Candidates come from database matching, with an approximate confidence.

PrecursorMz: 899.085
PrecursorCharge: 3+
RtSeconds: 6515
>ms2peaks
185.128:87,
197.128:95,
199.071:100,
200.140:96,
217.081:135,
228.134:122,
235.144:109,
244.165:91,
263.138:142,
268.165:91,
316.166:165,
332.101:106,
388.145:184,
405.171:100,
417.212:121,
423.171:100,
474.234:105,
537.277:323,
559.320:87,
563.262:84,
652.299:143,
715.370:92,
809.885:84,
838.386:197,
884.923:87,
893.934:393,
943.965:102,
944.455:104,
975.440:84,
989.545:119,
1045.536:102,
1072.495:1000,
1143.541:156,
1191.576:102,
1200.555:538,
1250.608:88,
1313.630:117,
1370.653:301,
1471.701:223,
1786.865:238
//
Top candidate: DTNGC(cam)YVVPAFTGLGAPHWDQYAR (99%)
Mods: carbamidomethylation on C5; Theoretical neutral mass: 2694.2285 Da; Neutral mass: 2694.233 Da; Order not fixed by the main ion series: D1-T2, N3-G4, C5-V8, P9-A10, Q21-R24
Annotated peaks: 197.128 int VP; 199.071 b2-H2O; 217.081 b2; 228.134 int GLG; 235.144 int YV-CO; 263.138 int YV; 268.165 int VPA; 316.166 int PAF; 332.101 int NGC(cam); 388.145 b4; 417.212 int PAFT; 423.171 int C(cam)YV; 474.234 int PAFTG; 537.277 y4; 563.262 y9-H2O(2+); 652.299 y5; 809.885 y14(2+); 838.386 y6; 884.923 y16-H2O(2+); 893.934 y16(2+); 975.440 y7; 1072.495 y8; 1143.541 y9; 1200.555 y10; 1313.630 y11; 1370.653 y12; 1471.701 y13; 1786.865 y16

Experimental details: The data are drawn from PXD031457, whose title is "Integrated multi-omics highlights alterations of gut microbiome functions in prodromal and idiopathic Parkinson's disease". The sample: organism: human gut metagenome; material: feces. Proteolytic enzyme: trypsin. Note that the instrument was Q Exactive HF.